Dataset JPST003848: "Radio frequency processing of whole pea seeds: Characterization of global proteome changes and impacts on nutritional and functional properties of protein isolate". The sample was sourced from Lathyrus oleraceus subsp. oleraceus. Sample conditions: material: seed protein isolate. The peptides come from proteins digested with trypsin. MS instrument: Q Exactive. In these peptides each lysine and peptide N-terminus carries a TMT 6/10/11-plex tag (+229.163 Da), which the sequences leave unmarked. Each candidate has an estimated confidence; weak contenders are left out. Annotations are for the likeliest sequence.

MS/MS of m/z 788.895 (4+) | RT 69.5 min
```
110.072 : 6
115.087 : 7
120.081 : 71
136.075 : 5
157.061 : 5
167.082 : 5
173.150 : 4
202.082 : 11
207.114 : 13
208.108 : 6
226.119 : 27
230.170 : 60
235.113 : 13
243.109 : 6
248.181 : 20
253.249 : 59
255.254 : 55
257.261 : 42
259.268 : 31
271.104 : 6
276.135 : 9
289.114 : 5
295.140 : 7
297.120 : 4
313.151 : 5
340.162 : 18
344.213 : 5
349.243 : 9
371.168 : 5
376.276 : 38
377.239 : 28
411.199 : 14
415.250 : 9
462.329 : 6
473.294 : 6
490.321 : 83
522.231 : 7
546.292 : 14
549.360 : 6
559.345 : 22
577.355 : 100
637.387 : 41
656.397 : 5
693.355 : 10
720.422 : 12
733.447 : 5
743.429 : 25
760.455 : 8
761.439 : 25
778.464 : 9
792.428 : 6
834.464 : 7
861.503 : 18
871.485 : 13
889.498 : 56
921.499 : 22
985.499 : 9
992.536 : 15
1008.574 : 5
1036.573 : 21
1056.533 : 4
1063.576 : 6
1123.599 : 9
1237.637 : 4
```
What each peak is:
mz,ion
376.28,y1+
637.39,y3+
985.50,y6+
1056.53,y7+
377.24,b1+
490.32,b2+
577.36,b3+
761.44,b5+
889.50,b6+
1036.57,b7+
1123.60,b8+
1237.64,b9+
473.29,y2-NH3+
720.42,y4-CH4SO+
834.46,y5-CH4SO+
921.50,y6-CH4SO+
992.54,y7-CH4SO+
1063.58,y8-CH4SO+
559.35,b3-H2O+
656.40,b4-H2O+
743.43,b5-H2O+
871.49,b6-H2O+
349.24,a1+
462.33,a2+
549.36,a3+
733.45,a5+
861.50,a6+
1008.57,a7+
202.08,SN internal
226.12,QP internal
243.11,QN internal
271.10,SNS-H2O internal
276.14,QF internal
289.11,SNS internal
295.14,PSQ-H2O internal
313.15,PSQ internal
340.16,PQN internal
411.20,PQNA internal
120.08,immonium F
230.17,cleaved tag
Peptide: FLSPSQFSNSSFQPQNAASNM[Oxidation]FNK
Est. probability: 0.99
Other contenders: none in contention
Molecular formula: C134[13C]8H212N34[15N]2O43S
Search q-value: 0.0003
From protein: UDP-glucose 4-epimerase (KIW84_025439, A0A9D5BDK5)
Organism: Pisum sativum
Measured neutral mass: 3151.551 Da
Order not shown by the fragments: P4-S5, S10-A17, S19-M21, F22-N23